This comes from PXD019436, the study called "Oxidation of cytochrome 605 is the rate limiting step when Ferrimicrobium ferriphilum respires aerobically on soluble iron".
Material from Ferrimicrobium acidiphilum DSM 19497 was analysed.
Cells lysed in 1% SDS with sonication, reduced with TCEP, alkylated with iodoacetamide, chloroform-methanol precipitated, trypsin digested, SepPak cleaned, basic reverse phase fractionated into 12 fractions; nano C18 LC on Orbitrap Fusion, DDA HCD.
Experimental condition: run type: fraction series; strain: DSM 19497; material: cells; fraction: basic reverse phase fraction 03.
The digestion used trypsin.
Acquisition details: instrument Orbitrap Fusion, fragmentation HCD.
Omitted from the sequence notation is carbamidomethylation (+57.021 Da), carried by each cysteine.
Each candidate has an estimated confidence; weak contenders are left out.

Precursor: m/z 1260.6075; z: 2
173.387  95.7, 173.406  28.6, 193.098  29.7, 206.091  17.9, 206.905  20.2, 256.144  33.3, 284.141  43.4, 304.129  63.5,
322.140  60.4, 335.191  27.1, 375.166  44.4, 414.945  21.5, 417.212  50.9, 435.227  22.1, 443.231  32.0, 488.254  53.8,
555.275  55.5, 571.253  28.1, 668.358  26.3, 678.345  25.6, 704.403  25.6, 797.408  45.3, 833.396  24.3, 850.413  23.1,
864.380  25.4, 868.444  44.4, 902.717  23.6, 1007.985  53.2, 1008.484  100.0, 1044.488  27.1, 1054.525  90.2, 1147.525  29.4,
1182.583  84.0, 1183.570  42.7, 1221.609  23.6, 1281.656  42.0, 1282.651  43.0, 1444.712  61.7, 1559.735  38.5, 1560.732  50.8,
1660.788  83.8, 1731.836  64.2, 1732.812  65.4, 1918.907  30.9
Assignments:
* 335.191 = y3
* 555.275 = y5
* 668.358 = y6
* 797.408 = y7
* 868.444 = y8
* 1054.525 = y9
* 1182.583 = y10
* 1281.656 = y11
* 1444.712 = y12
* 1559.735 = y13
* 1660.788 = y14
* 1731.836 = y15
* 1007.985 = y17++
* 322.140 = b3
* 435.227 = b4
* 304.129 = b3-H2O
* 417.212 = b4-H2O
* 488.254 = b5-H2O
* 193.098 = a2
* 256.144 = int(PW-CO)
* 284.141 = int(PW)
* 571.253 = int(PWATD)
* 1008.484 = y17++ M+1
* 1282.651 = y11 M+1
* 1560.732 = y13 M+1
Top candidate: GYTIAPWATDYVQWAELGYTSK (confidence 0.99)
Mods: none
Elemental formula: C119H166N26O35
Theoretical neutral mass: 2519.2009 Da
Source protein: Bacterial extracellular solute-binding protein (FEAC_02050, A0A0D8FX36)
Observed mass: 2519.200 Da
Termini: one end was not made by the enzyme